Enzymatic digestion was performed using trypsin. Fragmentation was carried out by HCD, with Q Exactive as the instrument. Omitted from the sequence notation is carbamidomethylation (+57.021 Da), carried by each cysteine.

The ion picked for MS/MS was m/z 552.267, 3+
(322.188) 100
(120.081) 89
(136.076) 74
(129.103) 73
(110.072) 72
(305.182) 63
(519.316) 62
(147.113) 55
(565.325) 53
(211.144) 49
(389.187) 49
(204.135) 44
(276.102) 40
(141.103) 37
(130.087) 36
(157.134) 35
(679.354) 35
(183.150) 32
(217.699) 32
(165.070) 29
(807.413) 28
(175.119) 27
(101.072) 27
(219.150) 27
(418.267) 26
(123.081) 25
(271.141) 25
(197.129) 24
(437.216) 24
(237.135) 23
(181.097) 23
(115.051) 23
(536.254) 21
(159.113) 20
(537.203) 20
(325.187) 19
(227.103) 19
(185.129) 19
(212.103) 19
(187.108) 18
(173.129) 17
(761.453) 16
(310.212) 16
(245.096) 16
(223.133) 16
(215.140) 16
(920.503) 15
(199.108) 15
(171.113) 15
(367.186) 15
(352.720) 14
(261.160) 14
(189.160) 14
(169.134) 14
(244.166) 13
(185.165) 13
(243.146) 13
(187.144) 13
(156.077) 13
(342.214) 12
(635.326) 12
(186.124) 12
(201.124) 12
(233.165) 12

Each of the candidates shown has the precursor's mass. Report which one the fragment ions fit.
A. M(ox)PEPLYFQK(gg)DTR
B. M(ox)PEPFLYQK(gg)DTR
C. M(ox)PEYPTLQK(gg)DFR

Candidate C. b and y ions matched to peaks: 3 for A, 2 for B and 8 for C.

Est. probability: 99%
Assignments: 101.072 (immonium Q), 120.081 (immonium F), 136.076 (immonium Y), 175.119 (y(1)), 181.097 (b(2)-CH4SO), 245.096 (b(2)), 322.188 (y(2)), 437.216 (y(3)), 537.203 (b(4)), 679.354 (y(4)), 807.413 (y(5)), 920.503 (y(6))